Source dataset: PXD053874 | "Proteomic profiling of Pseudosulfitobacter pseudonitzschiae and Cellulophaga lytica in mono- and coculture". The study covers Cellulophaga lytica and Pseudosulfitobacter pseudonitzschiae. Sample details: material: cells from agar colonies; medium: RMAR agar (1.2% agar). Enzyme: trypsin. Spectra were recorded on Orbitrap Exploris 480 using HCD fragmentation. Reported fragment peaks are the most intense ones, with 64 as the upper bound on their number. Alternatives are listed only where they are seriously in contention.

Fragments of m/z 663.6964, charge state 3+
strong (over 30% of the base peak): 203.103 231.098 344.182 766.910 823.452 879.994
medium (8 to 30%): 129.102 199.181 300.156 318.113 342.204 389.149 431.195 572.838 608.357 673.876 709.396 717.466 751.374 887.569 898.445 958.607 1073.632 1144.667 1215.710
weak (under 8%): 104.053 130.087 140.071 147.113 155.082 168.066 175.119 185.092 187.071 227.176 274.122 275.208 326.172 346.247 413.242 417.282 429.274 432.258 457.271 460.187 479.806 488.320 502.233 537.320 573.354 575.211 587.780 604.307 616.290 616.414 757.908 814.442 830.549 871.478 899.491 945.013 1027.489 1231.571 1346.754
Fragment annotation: 147.113: y1 +K; 275.208: y2 +K; 346.247: y3 +A; 417.282: y4 +A; 488.320: y5 +A; 616.414: y6 +K; 717.466: y7 +T; 830.549: y8 +I; 887.569: y9 +G; 958.607: y10 +A; 479.806: y10²⁺; 1073.632: y11 +D; 537.320: y11²⁺; 1144.667: y12 +A; 572.838: y12²⁺; 1215.710: y13 +A; 608.357: y13²⁺; 1346.754: y14 +M; 673.876: y14²⁺; 709.396: y15²⁺ +A; 766.910: y16²⁺ +D; 823.452: y17²⁺ +I; 879.994: y18²⁺ +L; 231.098: b2 +TE; 344.182: b3 +L; 457.271: b4 +I; 129.102: y1-H2O; 130.087: y1-NH3; 757.908: y16-H2O²⁺; 814.442: y17-H2O²⁺; 871.478: y18-NH3²⁺; 326.172: b3-H2O; 203.103: a2; 429.274: a4; 187.071: internal DA; 199.181: internal LI-CO; 227.176: internal LI; 274.122: internal AMA; 300.156: internal IDA; 318.113: internal DAM; 342.204: internal LID; 389.149: internal DAMA; 413.242: internal LIDA; 431.195: internal IDAM; 104.053: Imm-M
Top candidate: TELIDAMAADAGITKAAAKK (near certain)
Modified residues: none; Elemental formula: C85H149N23O29S; Explained intensity: 87%; Cleavages seen: 18 of 19; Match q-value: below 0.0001; Precursor neutral mass: 1988.067 Da